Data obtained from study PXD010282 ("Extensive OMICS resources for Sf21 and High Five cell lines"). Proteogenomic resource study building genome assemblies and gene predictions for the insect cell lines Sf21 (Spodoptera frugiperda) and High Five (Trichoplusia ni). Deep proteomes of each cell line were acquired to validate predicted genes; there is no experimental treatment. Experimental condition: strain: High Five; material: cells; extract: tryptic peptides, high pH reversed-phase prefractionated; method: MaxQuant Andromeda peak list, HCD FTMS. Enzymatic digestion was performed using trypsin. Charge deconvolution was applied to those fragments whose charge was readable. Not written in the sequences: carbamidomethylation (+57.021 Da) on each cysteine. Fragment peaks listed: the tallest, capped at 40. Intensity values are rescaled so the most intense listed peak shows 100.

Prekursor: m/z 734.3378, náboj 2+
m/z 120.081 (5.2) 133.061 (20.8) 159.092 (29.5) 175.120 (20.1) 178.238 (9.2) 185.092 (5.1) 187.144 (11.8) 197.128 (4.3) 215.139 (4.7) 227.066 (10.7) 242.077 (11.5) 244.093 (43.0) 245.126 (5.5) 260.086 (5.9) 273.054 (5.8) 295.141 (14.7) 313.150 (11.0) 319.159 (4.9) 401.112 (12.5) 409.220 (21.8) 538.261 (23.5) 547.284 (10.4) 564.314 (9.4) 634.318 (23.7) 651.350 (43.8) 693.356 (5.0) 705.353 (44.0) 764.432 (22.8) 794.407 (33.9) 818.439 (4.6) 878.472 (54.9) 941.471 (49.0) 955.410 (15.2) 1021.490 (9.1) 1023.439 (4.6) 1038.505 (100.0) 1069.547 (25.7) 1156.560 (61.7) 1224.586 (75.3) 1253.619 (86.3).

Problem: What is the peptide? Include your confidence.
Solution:
  DQWCNILEFSR: 0.99

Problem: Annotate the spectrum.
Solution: 1038.505 is y8, 1224.586 is y9, 878.472 is y7, 651.350 is y5, 244.093 is b2, 159.092 is imm(W), 634.318 is y5-NH3, 538.261 is y4, 764.432 is y6, 409.220 is y3, 175.120 is y1, 227.066 is b2-NH3, 245.126 is y2-NH3, 120.081 is imm(F)

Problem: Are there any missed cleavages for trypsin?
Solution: Zero.

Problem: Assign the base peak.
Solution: The peak at m/z 1038.505 comes from y8, that is, the last 8 residues (CNILEFSR), charge 1+.

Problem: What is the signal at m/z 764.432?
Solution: The peak at m/z 764.432 comes from y6, that is, the last 6 residues (ILEFSR), charge 1+.

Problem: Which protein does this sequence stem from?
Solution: Defective in cullin neddylation protein (LOC118276190, A0A9R0EQ51, Spodoptera frugiperda), residues 209 to 219; number of other genes with the same peptide: 2.